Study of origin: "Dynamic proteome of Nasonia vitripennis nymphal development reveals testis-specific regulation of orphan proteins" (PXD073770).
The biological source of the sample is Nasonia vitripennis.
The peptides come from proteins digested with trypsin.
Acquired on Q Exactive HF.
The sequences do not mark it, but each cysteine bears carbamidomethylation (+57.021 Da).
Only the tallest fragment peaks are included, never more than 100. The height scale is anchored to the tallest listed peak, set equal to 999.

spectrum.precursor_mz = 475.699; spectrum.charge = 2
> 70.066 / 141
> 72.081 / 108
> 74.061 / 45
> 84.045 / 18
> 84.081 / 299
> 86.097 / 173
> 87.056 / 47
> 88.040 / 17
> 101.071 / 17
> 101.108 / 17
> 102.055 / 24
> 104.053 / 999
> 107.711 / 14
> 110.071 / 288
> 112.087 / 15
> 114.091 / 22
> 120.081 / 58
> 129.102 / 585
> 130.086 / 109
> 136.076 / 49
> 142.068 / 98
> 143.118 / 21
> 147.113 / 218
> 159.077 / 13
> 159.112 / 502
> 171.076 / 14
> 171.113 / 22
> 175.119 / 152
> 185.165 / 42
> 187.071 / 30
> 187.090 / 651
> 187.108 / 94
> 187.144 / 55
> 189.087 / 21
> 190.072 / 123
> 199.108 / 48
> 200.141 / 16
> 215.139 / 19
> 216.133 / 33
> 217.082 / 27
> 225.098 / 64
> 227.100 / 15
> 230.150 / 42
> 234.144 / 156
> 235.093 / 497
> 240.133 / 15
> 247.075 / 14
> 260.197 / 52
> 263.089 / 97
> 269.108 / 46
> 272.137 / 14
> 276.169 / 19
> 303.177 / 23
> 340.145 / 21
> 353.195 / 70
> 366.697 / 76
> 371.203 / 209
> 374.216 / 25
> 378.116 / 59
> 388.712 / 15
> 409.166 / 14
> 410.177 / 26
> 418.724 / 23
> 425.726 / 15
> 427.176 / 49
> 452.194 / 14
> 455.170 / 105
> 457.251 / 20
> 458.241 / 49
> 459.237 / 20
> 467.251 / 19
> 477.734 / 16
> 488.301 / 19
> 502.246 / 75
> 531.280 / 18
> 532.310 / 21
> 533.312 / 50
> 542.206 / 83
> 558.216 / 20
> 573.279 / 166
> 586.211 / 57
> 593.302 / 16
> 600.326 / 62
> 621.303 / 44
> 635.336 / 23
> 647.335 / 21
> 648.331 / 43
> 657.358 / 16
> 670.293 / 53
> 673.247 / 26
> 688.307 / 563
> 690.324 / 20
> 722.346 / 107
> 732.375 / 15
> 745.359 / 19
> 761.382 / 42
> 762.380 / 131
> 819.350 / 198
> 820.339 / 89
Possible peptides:
#1 MMDAMHSK, probability 99%
Theoretical neutral mass: 949.3820 Da; Bonds covered: 7 of 7; From protein: Uncharacterized protein (A0A7M7TCF4); Taxon: Nasonia vitripennis; Precursor neutral mass: 949.383 Da; Order not fixed by the main ion series: none
Interpreted peaks: {"104.053": "imm M", "129.102": "y1-H2O", "688.307": "y6", "235.093": "a2", "84.081": "imm K-NH3", "110.071": "imm H", "147.113": "y1", "371.203": "y3", "819.350": "y7", "573.279": "y5", "234.144": "y2", "130.086": "y1-NH3", "455.170": "int(DAMH)", "263.089": "b2", "502.246": "y4", "353.195": "y3-H2O", "225.098": "int(HS)", "378.116": "b3", "670.293": "y6-H2O", "427.176": "int(AMHS)", "269.108": "int(MH)", "216.133": "y2-H2O", "187.071": "int(DA)", "410.177": "y7^2", "340.145": "int(AMH)", "88.040": "imm D", "101.108": "imm K", "247.075": "int(MD)", "159.077": "int(DA-CO)"}